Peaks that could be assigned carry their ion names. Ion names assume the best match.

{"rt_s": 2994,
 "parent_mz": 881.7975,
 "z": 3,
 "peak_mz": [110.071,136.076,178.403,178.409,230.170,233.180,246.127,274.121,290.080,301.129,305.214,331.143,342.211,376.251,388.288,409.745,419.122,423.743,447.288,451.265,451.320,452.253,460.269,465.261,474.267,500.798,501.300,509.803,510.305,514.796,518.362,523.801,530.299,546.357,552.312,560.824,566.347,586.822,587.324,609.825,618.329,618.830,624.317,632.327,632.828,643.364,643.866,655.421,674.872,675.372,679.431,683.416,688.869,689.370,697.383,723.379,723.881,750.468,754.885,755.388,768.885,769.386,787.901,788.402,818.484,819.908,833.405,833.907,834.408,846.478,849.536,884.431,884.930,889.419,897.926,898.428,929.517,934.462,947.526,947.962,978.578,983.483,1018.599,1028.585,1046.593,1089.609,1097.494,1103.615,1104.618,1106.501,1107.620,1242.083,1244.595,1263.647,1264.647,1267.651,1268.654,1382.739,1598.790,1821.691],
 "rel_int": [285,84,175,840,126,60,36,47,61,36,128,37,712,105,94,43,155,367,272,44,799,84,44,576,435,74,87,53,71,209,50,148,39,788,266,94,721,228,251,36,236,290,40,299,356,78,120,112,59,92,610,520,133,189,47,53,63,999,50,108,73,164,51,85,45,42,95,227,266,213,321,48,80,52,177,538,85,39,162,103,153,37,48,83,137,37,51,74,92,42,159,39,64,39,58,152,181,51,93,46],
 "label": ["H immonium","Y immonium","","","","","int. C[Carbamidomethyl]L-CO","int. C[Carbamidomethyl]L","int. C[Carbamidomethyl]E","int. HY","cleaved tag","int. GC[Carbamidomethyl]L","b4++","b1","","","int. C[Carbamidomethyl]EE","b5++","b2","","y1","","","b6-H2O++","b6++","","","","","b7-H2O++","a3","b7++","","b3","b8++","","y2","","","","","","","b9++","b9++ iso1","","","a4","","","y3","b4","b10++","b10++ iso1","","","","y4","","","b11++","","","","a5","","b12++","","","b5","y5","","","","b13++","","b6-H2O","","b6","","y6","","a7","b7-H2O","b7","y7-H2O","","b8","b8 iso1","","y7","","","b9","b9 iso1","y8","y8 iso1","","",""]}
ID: [TMTpro]-AAVHYTVGC[Carbamidomethyl]LC[Carbamidomethyl]EEVALDK[TMTpro] [secure, 99%]
Modified residues: a TMTpro tag on the N-terminus, carbamidomethylation on C9, carbamidomethylation on C11 and a TMTpro tag on K18; Chemical formula: C103[13C]14H189N25[15N]4O35S2; Calculated mass: 2642.3693 Da; Bonds covered: 17 of 17; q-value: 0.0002; Protein: Centromere protein S (CENPS, Q8N2Z9); Residues: 21-38; Observed mass: 2642.371 Da

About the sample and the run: Sample organism: Homo sapiens. The enzyme used for digestion was trypsin. MS/MS on Orbitrap Fusion Lumos, fragmentation by HCD.